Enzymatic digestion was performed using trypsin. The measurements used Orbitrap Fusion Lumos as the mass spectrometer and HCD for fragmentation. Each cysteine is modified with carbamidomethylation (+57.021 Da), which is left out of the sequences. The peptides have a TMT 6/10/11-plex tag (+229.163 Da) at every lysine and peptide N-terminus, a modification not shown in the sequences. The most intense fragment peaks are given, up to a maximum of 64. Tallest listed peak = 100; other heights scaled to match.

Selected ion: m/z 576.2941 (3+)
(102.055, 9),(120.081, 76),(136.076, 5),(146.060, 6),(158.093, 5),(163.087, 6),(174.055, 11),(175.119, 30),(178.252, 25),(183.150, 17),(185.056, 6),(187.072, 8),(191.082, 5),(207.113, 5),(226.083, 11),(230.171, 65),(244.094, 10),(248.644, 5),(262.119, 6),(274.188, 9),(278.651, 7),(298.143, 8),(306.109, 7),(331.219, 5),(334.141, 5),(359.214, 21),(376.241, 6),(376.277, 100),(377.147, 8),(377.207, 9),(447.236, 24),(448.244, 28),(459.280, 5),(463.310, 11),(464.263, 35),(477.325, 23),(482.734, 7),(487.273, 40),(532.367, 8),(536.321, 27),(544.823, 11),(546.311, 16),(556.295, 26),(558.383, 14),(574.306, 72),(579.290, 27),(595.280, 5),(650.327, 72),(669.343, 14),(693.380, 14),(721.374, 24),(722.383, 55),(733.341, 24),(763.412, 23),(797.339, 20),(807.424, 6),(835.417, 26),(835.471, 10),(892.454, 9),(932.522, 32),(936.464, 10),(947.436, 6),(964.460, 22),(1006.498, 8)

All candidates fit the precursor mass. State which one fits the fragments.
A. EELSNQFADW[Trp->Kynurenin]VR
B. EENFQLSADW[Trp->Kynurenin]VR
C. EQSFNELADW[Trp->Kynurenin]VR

C, sequence EQSFNELADW[Trp->Kynurenin]VR.

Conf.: strong, 90%
Fragment matches:
175.119  y1
274.188  y2
464.263  y3
579.290  y4
650.327  y5
763.412  y6
892.454  y7
1006.498  y8
359.214  b1
487.273  b2
574.306  b3
721.374  b4
835.417  b5
964.460  b6
158.093  y1-NH3
447.236  y3-NH3
556.295  b3-H2O
947.436  b6-NH3
331.219  a1
459.280  a2
546.311  a3
693.380  a4
807.424  a5
936.464  a6
187.072  internal AD
226.083  internal NE-H2O
244.094  internal NE
262.119  internal FN
306.109  internal DW[Trp->Kynurenin]
377.147  internal ADW[Trp->Kynurenin]
102.055  immonium E
120.081  immonium F
230.171  cleaved tag